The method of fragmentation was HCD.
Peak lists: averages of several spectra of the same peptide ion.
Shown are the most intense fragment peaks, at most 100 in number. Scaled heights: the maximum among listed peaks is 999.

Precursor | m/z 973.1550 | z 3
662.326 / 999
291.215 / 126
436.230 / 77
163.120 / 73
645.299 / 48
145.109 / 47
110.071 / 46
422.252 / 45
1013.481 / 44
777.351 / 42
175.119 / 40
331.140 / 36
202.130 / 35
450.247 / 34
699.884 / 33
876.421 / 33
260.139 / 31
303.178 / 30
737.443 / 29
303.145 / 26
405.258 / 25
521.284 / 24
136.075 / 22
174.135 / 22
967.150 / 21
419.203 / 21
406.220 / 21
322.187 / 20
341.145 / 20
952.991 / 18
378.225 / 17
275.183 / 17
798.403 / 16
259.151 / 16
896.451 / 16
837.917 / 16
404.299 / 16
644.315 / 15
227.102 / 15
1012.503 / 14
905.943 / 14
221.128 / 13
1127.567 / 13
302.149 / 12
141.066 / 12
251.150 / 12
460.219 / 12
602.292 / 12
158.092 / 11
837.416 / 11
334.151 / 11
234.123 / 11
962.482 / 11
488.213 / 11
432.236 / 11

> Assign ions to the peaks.
175.119 → y1 +R
322.187 → y2 +F
436.230 → y3 +N
662.326 → y5 +PE
777.351 → y6 +D
876.421 → y7 +V
1013.481 → y8 +H
699.884 → y10++ +K[+144.1021]L
837.416 → y12++ +C[+57.0215]D
905.943 → y13++ +H
962.482 → y14++ +L
202.130 → b1 +[+144.1021]-G
303.178 → b2 +T
450.247 → b3 +F
896.451 → b13++
952.991 → b14++ +L
158.092 → y1-NH3
419.203 → y3-NH3
644.315 → y5-H2O
645.299 → y5-NH3
432.236 → b3-H2O
174.135 → a1
275.183 → a2
422.252 → a3
967.150 → precursor-H2O+++
227.102 → int(PE)
251.150 → int(LH)
341.145 → int(PEN)
488.213 → int(PENF)
110.071 → immonium H
145.109 → tag ion
837.917 → y12++ M+1

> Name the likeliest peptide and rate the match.
[+144.1021]-GTFSQLSELHC[+57.0215]DK[+144.1021]LHVDPENFR (99%)